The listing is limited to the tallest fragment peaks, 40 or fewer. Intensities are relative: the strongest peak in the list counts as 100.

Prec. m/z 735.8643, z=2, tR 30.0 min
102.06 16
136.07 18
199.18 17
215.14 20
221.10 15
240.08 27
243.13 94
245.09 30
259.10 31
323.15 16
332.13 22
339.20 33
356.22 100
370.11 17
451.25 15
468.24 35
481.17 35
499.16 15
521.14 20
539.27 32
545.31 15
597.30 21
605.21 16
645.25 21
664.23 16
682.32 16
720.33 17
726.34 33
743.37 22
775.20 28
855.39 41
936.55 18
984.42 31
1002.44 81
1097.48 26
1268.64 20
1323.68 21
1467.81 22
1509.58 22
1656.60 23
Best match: IEIIPIQEEEEE
Conf.: 99%
Formula: C64H103N13O26
Monoisotopic mass: 1469.7137 Da
Error: +0.2 ppm
Explained intensity: 42%
From protein: B-lymphocyte antigen CD20 (MS4A1, P11836)
Residues: 262-273
Protein's organism: Homo sapiens
Precursor neutral mass: 1469.714 Da
Identified fragments:
a2: 215.14
b2: 243.13
y2-H2O: 259.10
b3: 356.22
y5: 664.23
int. PIQEEE: 726.34
b8: 936.55
y8-H2O: 984.42
y8: 1002.44
y9-H2O: 1097.48
b11: 1323.68

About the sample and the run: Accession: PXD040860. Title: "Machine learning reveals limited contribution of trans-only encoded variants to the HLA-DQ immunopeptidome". The biological material was derived from Homo sapiens. Recorded for this sample: run type: fraction series; strain: IHW09031; material: HLA-homozygous B lymphoblastoid cells; medium: RPMI with 15% fetal bovine serum and sodium pyruvate; extract: HLA-DQ-bound peptides (SPVL3 antibody affinity eluate); fraction: RP-HPLC fraction 22. Which protease was used? None; the peptides were measured undigested. Measurements were performed with TripleTOF 5600 as the instrument.